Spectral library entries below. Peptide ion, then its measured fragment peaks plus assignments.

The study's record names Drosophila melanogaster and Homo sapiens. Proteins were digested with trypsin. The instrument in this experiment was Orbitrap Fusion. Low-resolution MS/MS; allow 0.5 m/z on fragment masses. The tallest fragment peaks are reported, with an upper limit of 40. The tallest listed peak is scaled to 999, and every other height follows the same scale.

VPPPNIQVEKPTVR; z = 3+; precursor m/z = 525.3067
110.26 31
120.19 45
126.14 42
129.20 106
169.21 191 <a2>
175.21 59 <y1>
195.23 30
197.26 119 <b2>
212.22 47
236.70 34 <y4^2>
309.25 28
414.42 38
422.24 32
427.88 52
454.38 33
460.26 426 <y12^3>
471.28 71
472.32 160 <y4>
473.32 37 <y4+i>
492.55 492 <y13^3>
516.47 42
535.46 28 <y9^2>
550.29 30
584.25 28
593.02 29
600.35 61
625.54 51
641.06 364 <y11^2>
641.93 76
680.81 39
681.43 42
689.33 604 <y12^2>
689.99 999
729.33 59
730.28 34
738.00 78 <y13^2>
828.42 52 <y7>
829.42 31 <y7+i>
956.42 52
957.39 31
Probability correct: 99%

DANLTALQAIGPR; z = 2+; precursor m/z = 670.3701
120.09 91
129.08 77
136.12 69
159.08 157 <a2>
175.14 81 <y1>
187.09 195 <b2>
200.15 103
228.14 84
233.19 74
272.14 100 <y2>
301.11 466 <b3>
312.17 60 <y3-NH3>
329.18 408 <y3>
386.17 73 <a4>
389.21 61
414.18 109 <b4>
442.22 164 <y4>
497.19 67 <b5-H2O>
498.15 60
513.29 194 <y5>
515.22 90 <b5>
535.21 223
551.15 67
568.27 129 <b6-H2O>
569.18 69
641.33 390 <y6>
642.31 98 <y6+i>
661.56 76 <parent-H2O^2>
754.39 445 <y7>
755.37 165 <y7+i>
825.39 689 <y8>
826.37 241 <y8+i>
836.31 62
837.31 117
926.44 999 <y9>
927.42 364 <y9+i>
949.39 60
950.39 87
1039.51 156 <y10>
1040.48 83 <y10+i>
Probability correct: 99%